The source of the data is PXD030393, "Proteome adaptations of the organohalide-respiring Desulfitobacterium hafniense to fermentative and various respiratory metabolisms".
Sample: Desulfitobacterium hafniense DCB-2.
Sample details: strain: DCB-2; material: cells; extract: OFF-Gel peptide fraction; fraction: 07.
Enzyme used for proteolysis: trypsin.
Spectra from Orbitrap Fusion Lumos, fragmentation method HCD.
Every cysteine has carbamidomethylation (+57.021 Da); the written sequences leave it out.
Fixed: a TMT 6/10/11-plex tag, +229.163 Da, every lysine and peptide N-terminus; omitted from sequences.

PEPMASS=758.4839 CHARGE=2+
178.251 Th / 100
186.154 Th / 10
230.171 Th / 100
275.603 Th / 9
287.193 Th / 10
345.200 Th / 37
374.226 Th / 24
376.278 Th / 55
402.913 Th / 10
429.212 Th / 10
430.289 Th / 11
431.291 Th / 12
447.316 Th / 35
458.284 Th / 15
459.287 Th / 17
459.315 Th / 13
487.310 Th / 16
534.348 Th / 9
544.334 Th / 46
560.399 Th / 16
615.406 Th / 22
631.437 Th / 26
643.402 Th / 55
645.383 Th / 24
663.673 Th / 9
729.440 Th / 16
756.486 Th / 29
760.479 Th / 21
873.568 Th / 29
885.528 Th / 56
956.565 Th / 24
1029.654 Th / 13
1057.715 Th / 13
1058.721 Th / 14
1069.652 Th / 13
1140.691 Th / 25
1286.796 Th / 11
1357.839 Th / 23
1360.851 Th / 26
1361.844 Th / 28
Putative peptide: VTVNIEALAK
Match confidence: 55%
Not ruled out: VTVINEALAK (20%)
These differ by one swap of neighbours.
Measured neutral mass: 1514.953 Da
Marked peaks for the first candidate:
178.251 Th / 100 (?)
186.154 Th / 10 (?)
230.171 Th / 100 (cleaved tag)
275.603 Th / 9 (?)
287.193 Th / 10 (?)
345.200 Th / 37 (?)
374.226 Th / 24 (?)
376.278 Th / 55 (y1+)
402.913 Th / 10 (?)
429.212 Th / 10 (?)
430.289 Th / 11 (b2+)
431.291 Th / 12 (?)
447.316 Th / 35 (y2+)
458.284 Th / 15 (?)
459.287 Th / 17 (?)
459.315 Th / 13 (?)
487.310 Th / 16 (?)
534.348 Th / 9 (?)
544.334 Th / 46 (?)
560.399 Th / 16 (y3+)
615.406 Th / 22 (a4+)
631.437 Th / 26 (y4+)
643.402 Th / 55 (b4+)
645.383 Th / 24 (?)
663.673 Th / 9 (?)
729.440 Th / 16 (?)
756.486 Th / 29 (b5+)
760.479 Th / 21 (y5+)
873.568 Th / 29 (y6+)
885.528 Th / 56 (b6+)
956.565 Th / 24 (b7+)
1029.654 Th / 13 (?)
1057.715 Th / 13 (?)
1058.721 Th / 14 (?)
1069.652 Th / 13 (b8+)
1140.691 Th / 25 (b9+)
1286.796 Th / 11 (?)
1357.839 Th / 23 (?)
1360.851 Th / 26 (?)
1361.844 Th / 28 (?)